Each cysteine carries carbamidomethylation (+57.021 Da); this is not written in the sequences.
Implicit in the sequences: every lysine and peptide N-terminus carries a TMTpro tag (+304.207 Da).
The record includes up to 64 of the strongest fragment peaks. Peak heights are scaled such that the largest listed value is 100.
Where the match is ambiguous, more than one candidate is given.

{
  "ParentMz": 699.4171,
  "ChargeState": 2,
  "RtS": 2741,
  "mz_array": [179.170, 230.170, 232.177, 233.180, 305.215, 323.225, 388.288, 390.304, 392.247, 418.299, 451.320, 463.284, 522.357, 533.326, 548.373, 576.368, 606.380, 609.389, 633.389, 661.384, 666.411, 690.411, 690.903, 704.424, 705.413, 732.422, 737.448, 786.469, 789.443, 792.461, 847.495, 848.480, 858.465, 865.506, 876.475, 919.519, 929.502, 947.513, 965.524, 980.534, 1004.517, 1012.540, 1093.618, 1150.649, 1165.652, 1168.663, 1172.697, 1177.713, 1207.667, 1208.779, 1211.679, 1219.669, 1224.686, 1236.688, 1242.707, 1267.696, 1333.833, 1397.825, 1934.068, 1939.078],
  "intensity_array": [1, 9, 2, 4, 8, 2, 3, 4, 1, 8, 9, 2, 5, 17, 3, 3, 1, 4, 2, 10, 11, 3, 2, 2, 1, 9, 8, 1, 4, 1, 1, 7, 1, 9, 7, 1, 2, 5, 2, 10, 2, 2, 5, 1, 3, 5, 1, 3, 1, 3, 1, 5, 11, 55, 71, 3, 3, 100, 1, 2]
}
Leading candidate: LDQAGSAK
Confidence: firm
Molecular formula: C48[13C]14H106N12[15N]4O19 | Calculated mass: 1396.8171 Da | Matched intensity: 54% | Backbone bonds with an ion: 7 of 7 | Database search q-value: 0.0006 | From protein: Wiskott-Aldrich syndrome protein family member (Wasf3, A0A8I6G8L2) | Protein's organism: Rattus norvegicus | Measured neutral mass: 1396.820 Da | Residues whose order the peaks leave open: none
Ions assigned: 1397.83 = prec, 533.33 = b2, 666.41 = y4, 980.53 = y7, 661.38 = b3, 732.42 = b4, 865.51 = y6, 451.32 = y1, 418.30 = b1, 737.45 = y5, 305.22 = cleaved tag, 848.48 = y6-NH3, 876.48 = b6, 947.51 = b7, 522.36 = y2, 789.44 = b5, 390.30 = a1, 609.39 = y3, 690.41 = prec-H2O++, 690.90 = prec-NH3++, 929.50 = b7-H2O, 704.42 = a4, 633.39 = a3, 847.50 = y6-H2O, 919.52 = a7, 858.47 = b6-H2O

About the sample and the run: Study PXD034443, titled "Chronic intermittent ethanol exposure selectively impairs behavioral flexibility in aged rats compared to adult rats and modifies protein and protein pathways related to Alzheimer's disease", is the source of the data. The sample was sourced from Rattus norvegicus. The protease used was trypsin. Instrument of acquisition: Q Exactive HF.